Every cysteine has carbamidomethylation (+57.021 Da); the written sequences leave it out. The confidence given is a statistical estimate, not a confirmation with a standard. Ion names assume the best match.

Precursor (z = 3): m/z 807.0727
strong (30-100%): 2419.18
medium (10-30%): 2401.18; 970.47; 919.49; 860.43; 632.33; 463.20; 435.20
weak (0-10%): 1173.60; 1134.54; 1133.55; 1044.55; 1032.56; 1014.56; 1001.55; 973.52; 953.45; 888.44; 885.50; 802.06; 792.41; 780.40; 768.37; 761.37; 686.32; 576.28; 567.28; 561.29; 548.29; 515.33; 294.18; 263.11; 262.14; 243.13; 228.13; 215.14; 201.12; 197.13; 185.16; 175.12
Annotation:
| m/z | ion |
|---|---|
| 262.14 | y2 +DK |
| 561.29 | y5 +GLE |
| 632.33 | y6 +A |
| 761.37 | y7 +E |
| 860.43 | y8 +V |
| 973.52 | y9 +L |
| 1044.55 | y10 +A |
| 1173.60 | y11 +E |
| 686.32 | b6 |
| 970.47 | b9 +VQG |
| 1133.55 | b10 +Y |
| 768.37 | b7-NH3 |
| 953.45 | b9-NH3 |
Top candidate: NPNVNFVQGYIEALVEAGLEDK
Posterior probability: 99%
Precursor mass error: -4.3 ppm
Share of listed intensity explained: 25%
Backbone bonds with an ion: 11 of 21
Protein's organism: Danio rerio
Residues whose order the peaks leave open: N1-F6, V7-G9, G18-E20, D21-K22

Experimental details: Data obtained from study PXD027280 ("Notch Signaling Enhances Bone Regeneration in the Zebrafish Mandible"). The material is from Danio rerio. Experimental condition: material: regenerating mandible tissue. Proteins were cut into peptides with trypsin. Source instrument: Q Exactive HF. These are deconvoluted peaks, so an ion of higher charge, the precursor included, can appear at its 1+ m/z.